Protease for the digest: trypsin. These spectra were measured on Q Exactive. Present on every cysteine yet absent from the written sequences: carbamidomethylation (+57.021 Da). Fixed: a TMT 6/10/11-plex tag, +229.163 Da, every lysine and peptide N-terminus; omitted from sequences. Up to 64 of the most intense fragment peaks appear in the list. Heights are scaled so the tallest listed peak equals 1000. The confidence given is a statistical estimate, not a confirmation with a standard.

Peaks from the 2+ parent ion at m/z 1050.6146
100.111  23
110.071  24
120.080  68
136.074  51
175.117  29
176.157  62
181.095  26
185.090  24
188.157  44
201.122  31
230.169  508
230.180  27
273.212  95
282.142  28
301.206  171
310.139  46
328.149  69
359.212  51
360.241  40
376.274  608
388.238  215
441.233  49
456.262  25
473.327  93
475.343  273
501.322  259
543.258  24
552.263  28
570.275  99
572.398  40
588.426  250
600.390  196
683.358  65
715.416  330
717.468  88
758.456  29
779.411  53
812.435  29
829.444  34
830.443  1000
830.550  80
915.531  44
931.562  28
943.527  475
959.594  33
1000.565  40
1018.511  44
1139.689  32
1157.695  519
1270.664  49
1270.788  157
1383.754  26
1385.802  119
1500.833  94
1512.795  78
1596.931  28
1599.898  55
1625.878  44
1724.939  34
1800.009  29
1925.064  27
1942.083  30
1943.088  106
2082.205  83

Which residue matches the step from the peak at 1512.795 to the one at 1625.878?
The residue matching the gap of 113.083 is leucine or isoleucine (L/I), residue mass 113.084.

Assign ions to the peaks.
376.274	y1 +K
475.343	y2 +V
588.426	y3 +L
717.468	y4 +E
830.550	y5 +L
959.594	y6 +E
1157.695	y8 +PT
1270.788	y9 +I
1385.802	y10 +D
1500.833	y11 +D
1599.898	y12 +V
1800.009	y14 +SL
301.206	b1 +A
388.238	b2 +S
501.322	b3 +L
600.390	b4 +V
715.416	b5 +D
830.443	b6 +D
943.527	b7 +I
1270.664	b10 +PTE
1383.754	b11 +L
1512.795	b12 +E
1625.878	b13 +L
1724.939	b14 +V
1139.689	y8-18
812.435	b6-18
273.212	a1
360.241	a2
473.327	a3
572.398	a4
915.531	a7
201.122	internal-SL
310.139	internal-PTE-18
328.149	internal-PTE
441.233	internal-IPTE
570.275	internal-PTELE
683.358	internal-PTELEL
230.169	cleaved tag

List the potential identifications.
ASLVDDIPTELELVK
Match probability: 99%
Not ruled out: none found

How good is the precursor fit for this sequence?
From the calculated m/z, 1050.6138, an error of +0.7 ppm follows.